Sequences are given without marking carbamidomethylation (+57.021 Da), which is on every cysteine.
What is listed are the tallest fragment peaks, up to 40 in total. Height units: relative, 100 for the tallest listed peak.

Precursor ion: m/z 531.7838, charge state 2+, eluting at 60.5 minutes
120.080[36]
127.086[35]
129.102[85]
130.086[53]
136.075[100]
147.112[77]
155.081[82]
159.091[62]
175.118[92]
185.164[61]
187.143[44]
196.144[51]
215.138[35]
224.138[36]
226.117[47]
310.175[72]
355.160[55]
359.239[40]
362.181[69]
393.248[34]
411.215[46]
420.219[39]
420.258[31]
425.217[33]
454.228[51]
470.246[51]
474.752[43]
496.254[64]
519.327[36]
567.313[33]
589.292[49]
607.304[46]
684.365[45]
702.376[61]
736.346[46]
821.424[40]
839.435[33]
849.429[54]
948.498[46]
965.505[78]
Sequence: PGAEVIWYK
Reliability: 99%
Alternative assignments: none
Molecular formula: C52H75N11O13
Calculated monoisotopic mass: 1061.5546 Da
Precursor mass error: -1.4 ppm
Matched intensity: 43%
Backbone bonds with an ion: 8 of 8
Measured neutral mass: 1061.553 Da
Peak annotations: {"a2": 127.086, "y1-18": 129.102, "y1-17": 130.086, "immonium Y": 136.075, "y1": 147.112, "b2": 155.081, "immonium W": 159.091, "b3": 226.117, "y2": 310.175, "b4": 355.160, "b5": 454.228, "y3": 496.254, "b6": 567.313, "y8": 965.505}

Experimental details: The sample is from Mus musculus. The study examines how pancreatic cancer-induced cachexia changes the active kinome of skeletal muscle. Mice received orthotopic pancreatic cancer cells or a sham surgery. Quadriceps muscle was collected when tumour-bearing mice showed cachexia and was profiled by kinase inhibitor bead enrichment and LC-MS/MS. The sample: strain: C57BL/6J; material: quadriceps muscle; extract: multiplexed kinase inhibitor bead enrichment. Enzyme used for proteolysis: trypsin. Setup: Q Exactive HF, HCD.